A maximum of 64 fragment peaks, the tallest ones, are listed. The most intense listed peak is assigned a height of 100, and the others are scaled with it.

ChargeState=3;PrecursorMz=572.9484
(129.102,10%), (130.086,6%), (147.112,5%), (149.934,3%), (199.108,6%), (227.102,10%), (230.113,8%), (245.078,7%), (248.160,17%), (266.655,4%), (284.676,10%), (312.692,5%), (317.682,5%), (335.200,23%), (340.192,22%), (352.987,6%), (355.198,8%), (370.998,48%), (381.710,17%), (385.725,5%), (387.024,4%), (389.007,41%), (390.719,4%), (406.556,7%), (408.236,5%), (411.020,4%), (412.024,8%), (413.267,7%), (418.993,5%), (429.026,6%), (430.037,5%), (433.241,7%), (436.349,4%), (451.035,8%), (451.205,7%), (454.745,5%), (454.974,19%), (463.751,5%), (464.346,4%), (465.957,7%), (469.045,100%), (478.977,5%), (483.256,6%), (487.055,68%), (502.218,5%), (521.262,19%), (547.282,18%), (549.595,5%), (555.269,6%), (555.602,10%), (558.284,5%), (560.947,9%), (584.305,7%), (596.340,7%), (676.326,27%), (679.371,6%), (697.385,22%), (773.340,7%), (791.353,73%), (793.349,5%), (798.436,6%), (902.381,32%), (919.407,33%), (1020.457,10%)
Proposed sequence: PEKGALTTQDENGQTK, 0.99
Elemental formula: C70H117N21O29
Error: -5.4 ppm
Bonds covered: 12 of 15
Neutral mass: 1715.823 Da
Order not fixed by the main ion series: P1-E2, G4-A5, G13-Q14
Fragment assignments: y7 at 791.353, y8 at 919.407, y8-NH3 at 902.381, y6 at 676.326, b7 at 697.385, b7-H2O++ at 340.192, b10++ at 521.262, y5 at 547.282, y2 at 248.160, b2 at 227.102, y1-H2O at 129.102, y9 at 1020.457, internal-TQ at 230.113, b3 at 355.198, b6 at 596.340, y7-H2O at 773.340, y4 at 433.241, y8-H2O++ at 451.205, internal-DE at 245.078, b7-H2O at 679.371, a2 at 199.108, b5 at 483.256, b8 at 798.436, y1-NH3 at 130.086, b9-H2O++ at 454.745, b9++ at 463.751, y9-NH3++ at 502.218, y1 at 147.112, b8-H2O++ at 390.719

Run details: Species: Homo sapiens. Fragmented by HCD.